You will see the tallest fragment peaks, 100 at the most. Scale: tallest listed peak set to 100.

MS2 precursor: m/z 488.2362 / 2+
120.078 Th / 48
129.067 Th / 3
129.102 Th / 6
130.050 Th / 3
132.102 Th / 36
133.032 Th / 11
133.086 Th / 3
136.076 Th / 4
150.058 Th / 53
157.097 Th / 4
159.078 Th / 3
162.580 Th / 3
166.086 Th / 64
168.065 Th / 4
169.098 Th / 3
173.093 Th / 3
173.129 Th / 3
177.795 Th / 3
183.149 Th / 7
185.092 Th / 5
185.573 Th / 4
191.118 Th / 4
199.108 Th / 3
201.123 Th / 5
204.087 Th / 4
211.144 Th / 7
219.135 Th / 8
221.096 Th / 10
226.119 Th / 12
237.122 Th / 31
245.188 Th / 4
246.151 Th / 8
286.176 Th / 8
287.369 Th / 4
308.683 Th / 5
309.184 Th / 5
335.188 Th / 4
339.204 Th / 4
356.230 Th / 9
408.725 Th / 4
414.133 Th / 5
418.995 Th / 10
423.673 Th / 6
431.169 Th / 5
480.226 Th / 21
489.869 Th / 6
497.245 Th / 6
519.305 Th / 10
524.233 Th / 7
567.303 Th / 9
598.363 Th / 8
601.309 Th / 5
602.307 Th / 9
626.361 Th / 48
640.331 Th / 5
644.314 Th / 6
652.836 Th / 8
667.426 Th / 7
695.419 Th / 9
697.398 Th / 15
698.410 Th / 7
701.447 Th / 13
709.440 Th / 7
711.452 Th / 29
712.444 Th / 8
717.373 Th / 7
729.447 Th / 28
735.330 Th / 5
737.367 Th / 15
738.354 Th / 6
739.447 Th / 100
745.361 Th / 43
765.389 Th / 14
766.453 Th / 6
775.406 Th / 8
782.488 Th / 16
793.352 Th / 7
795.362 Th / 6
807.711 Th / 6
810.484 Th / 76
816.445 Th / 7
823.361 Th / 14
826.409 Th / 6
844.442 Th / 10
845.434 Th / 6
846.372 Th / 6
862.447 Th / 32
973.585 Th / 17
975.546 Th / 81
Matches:
1. LPQPMTSAM - 0.90
Modified residues: none; Chemical formula: C41H70N10O13S2; Monoisotopic mass: 974.4565 Da; Mass error: +1.4 ppm; Share of listed intensity explained: 10%; Bonds covered: 5 of 8
Peak assignments: 150.058: y1, 183.149: a2, 211.144: b2, 221.096: y2, 339.204: b3, 567.303: b5, 737.367: b7-H2O, 738.354: b7-NH3, 826.409: b8

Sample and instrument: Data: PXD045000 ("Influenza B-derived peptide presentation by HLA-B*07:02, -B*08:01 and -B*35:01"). Sample source (organism): Homo sapiens. Recorded for this sample: strain: C1R.B*07:02; material: B-lymphoblastoid cells; genotype: transfected with HLA-B*07:02; treatment: uninfected; extract: HLA class I peptides immunopurified with W6/32 antibody; fraction: pool 5. The peptides under study were measured in the absence of a protease digestion step. The experiment used Q Exactive as its mass spectrometer.